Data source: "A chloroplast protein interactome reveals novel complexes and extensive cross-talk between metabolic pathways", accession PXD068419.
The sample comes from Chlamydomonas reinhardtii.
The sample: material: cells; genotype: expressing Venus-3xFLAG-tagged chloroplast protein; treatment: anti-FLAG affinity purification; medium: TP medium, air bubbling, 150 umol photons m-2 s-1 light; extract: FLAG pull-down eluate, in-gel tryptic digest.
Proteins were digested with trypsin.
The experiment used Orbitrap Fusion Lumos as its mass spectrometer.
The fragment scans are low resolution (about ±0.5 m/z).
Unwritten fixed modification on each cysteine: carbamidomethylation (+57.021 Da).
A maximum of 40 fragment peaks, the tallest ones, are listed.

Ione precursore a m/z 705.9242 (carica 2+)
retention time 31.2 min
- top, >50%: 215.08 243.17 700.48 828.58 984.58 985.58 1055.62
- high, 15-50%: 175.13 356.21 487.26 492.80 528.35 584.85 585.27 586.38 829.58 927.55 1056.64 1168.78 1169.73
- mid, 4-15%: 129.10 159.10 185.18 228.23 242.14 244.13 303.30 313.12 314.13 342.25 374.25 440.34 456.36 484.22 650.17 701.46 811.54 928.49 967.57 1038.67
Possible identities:
* LELAGVQNVLAKR | very high, 99%
Mods: none
Elemental formula: C62H111N19O18
Explained intensity: 87%
Neutral mass: 1409.834 Da
Cleavage: one end was not made by the enzyme
Order not shown by the fragments: L1-E2
Assignments: 175.13 is y1, 215.08 is a2, 243.17 is b2, 303.30 is y2, 356.21 is b3, 374.25 is y3, 456.36 is a5, 484.22 is b5, 487.26 is y4, 492.80 is y9^2, 528.35 is y10^2, 584.85 is y11^2, 586.38 is y5, 700.48 is y6, 701.46 is y6 iso1, 811.54 is y7-17, 828.58 is y7, 829.58 is y7 iso1, 927.55 is y8, 928.49 is y8 iso1, 967.57 is y9-17, 984.58 is y9, 985.58 is y9 iso1, 1038.67 is y10-17, 1055.62 is y10, 1056.64 is y10 iso1, 1168.78 is y11, 1169.73 is y11 iso1